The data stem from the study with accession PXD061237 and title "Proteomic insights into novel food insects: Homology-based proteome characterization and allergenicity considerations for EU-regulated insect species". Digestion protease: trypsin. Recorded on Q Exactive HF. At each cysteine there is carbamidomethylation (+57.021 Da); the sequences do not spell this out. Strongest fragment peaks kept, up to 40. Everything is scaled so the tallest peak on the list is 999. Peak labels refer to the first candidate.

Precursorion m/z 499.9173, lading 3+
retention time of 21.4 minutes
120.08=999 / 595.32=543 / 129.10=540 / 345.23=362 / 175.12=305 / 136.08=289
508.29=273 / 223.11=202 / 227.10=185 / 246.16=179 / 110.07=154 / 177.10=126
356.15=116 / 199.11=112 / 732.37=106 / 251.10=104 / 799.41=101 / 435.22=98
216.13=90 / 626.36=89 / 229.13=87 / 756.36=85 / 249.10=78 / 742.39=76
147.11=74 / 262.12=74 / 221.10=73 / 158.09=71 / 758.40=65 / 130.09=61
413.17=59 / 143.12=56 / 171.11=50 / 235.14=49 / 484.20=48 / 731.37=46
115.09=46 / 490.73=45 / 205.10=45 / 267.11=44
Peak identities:
175.12  y1 +R
246.16  y2 +A
345.23  y3 +V
508.29  y4 +Y
595.32  y5 +S
742.39  y6 +F
799.41  y7 +G
216.13  b2 +SK
756.36  b8
158.09  y1-NH3
229.13  y2-NH3
199.11  b2-NH3
143.12  internal VA-CO
171.11  internal VA
177.10  internal GF-CO
205.10  internal GF
223.11  internal SY-CO
227.10  internal PE
251.10  internal SY
356.15  internal PEE
413.17  internal PEEG
120.08  imm(F)
136.08  imm(Y)
Top hit: SKPEEGAGFSYVAR, 98%
PTMs: none
Molecular formula: C66H100N18O22
Calculated mass: 1496.7260 Da
Error: +2.7 ppm
Protein: Hexamerin-like protein 2 (A0A2R2Q2F2)
Observed mass: 1496.730 Da